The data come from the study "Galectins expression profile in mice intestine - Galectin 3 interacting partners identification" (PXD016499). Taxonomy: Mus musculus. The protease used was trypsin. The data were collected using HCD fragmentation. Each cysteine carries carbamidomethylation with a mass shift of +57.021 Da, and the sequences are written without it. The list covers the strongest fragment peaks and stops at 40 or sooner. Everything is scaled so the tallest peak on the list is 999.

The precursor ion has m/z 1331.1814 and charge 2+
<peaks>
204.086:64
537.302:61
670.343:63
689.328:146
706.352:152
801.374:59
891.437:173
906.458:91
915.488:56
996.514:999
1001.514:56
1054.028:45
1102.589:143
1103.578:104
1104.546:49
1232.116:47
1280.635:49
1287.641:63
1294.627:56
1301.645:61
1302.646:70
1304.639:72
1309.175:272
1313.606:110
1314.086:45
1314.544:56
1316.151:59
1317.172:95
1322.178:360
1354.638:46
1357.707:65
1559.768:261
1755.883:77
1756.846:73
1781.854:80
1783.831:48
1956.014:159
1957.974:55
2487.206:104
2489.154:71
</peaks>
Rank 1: [Acetyl]-VNVTVDYIRPASPATETVPAFSER
Assignment confidence: 25%
Other contenders: something else - 75%
Measured neutral mass: 2660.348 Da
Labelled peaks: 706.35 [y6], 906.46 [y8], 1304.64 [y12], 1559.77 [y15], 996.51 [y18²⁺], 1054.03 [y19²⁺], 1103.58 [y20²⁺], 670.34 [b6], 1102.59 [b9], 1357.71 [b12], 1755.88 [b16], 1956.01 [b18], 2487.21 [b23], 689.33 [y6-NH3], 1287.64 [y12-NH3], 537.30 [b5-H2O], 1322.18 [parent-H2O²⁺]